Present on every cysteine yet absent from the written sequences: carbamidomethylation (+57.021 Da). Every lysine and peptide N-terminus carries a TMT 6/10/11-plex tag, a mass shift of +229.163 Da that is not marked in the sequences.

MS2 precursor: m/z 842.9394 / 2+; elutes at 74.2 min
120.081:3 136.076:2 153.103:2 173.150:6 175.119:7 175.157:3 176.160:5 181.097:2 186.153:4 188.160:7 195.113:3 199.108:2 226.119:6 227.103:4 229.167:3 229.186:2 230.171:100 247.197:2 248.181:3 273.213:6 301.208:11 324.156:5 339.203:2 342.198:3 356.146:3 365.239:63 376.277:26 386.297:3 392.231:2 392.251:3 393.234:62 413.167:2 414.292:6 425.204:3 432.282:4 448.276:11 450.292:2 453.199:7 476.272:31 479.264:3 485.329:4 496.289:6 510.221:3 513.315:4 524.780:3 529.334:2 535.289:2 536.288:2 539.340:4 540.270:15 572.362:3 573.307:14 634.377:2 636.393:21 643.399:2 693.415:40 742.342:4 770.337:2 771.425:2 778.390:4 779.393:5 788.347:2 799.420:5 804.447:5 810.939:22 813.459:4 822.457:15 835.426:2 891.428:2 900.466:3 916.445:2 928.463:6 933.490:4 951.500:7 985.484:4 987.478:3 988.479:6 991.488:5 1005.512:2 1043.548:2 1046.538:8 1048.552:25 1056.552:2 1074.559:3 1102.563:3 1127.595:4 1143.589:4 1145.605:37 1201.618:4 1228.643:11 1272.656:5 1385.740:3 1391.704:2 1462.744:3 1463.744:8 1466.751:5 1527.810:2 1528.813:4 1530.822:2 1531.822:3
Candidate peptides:
1. YM[Oxidation]PPEEGPYK - 0.99
Theoretical neutral mass: 1683.8584 Da; Mass error: +3.5 ppm; Matched intensity: 69%; Backbone bonds with an ion: 9 of 9; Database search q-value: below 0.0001; From protein: Filamin-C (Flnc, Q8VHX6); Residues: 1029-1038; Species: Mus musculus; Precursor neutral mass: 1683.864 Da; Order taken from the database: none
Ions assigned: 136.076 Imm-Y; 195.113 internal PP; 199.108 internal PE-CO; 227.103 internal PE; 230.171 whole tag; 324.156 internal PPE; 356.146 internal PEE; 365.239 a1+; 376.277 y1+; 393.234 b1+; 413.167 internal PEEG; 453.199 internal PPEE; 476.272 b2-CH4SO+; 510.221 internal PPEEG; 524.780 y7++; 539.340 y2+; 540.270 b2+; 573.307 y8++; 636.393 y3+; 693.415 y4+; 799.420 b5-CH4SO+; 804.447 y5-H2O+; 810.939 prec-CH4SO++; 822.457 y5+; 928.463 b6-CH4SO+; 933.490 y6-H2O+; 951.500 y6+; 985.484 b7-CH4SO+; 1048.552 y7+; 1127.595 y8-H2O+; 1145.605 y8+; 1228.643 y9-CH4SO+

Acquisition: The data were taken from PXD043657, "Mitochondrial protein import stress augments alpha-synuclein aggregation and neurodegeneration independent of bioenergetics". Organism: Mus musculus. Sample conditions: material: spinal cord, Triton X-100 insoluble fraction; extract: 0.5% Triton X-100 insoluble fraction. The peptides result from digestion with trypsin. Mass spectrometer used: Orbitrap Fusion Lumos.